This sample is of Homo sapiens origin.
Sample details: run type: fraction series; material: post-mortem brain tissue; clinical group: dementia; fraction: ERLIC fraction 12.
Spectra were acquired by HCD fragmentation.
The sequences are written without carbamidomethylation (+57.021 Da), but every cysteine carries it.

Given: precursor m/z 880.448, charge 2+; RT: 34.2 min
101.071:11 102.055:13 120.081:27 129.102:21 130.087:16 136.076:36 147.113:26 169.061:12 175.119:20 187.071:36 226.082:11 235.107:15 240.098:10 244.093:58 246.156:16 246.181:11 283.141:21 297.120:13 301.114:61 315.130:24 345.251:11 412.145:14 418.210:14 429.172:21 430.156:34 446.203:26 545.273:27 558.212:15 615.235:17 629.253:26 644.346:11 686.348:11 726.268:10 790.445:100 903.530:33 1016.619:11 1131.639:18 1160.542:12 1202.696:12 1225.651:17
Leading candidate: (ac)-SGGGEQADILPANYVVK
How sure: 0.99
Modifications: acetylation on the N-terminus
Molecular formula: C77H122N20O27
Monoisotopic mass: 1758.8788 Da
Explained intensity: 78%
Backbone bonds with an ion: 12 of 16
Neutral mass: 1758.881 Da
Residues whose order the peaks leave open: S1-G2, P11-Y14
Ions assigned:
147.113 y_1
246.181 y_2
345.251 y_3
790.445 y_7
903.530 y_8
1016.619 y_9
1131.639 y_10
187.071 b_2
244.093 b_3
301.114 b_4
430.156 b_5
558.212 b_6
629.253 b_7
129.102 y_1-18
130.087 y_1-17
169.061 b_2-18
226.082 b_3-18
412.145 b_5-18
726.268 b_8-18
102.055 a_1
283.141 PAN internal
297.120 GEQ-18 internal
315.130 GEQ internal
446.203 PANY internal
545.273 PANYV internal
101.071 imm. Q
136.076 imm. Y